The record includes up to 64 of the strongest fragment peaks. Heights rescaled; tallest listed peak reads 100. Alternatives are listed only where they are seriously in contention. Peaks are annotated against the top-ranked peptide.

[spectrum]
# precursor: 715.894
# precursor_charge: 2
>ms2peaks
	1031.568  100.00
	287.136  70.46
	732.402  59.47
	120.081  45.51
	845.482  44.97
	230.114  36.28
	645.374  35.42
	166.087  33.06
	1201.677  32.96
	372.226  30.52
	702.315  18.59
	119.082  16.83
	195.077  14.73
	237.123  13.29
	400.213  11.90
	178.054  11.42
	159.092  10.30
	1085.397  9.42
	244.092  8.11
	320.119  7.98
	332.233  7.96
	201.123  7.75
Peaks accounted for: 645.374 -> y5, 732.402 -> y6 +S, 845.482 -> y7 +L, 1031.568 -> y8 +W, 1201.677 -> y10 +GI, 230.114 -> b2 +TQ, 287.136 -> b3 +G, 201.123 -> int. LS, 159.092 -> W immonium
ID: TQGIWLSPLYPR
Estimated confidence: secure
Chemical formula: C68H103N17O17; Bonds covered: 6 of 11; Protein: Tyrosyl-DNA phosphodiesterase 1 (TDP1, Q9NUW8); Position in protein: 293-304; Taxon: Homo sapiens

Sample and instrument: The origin of the sample is Homo sapiens. The sample: strain: HEK293T; material: cell lysate immunoprecipitate; genotype: overexpression of tagged ZMYND8, ubiquitin and SPOP. Protein cleavage by trypsin. Acquired on LTQ Orbitrap Elite. Processing: isotope clusters collapsed and converted to charge 1; other peaks left as measured.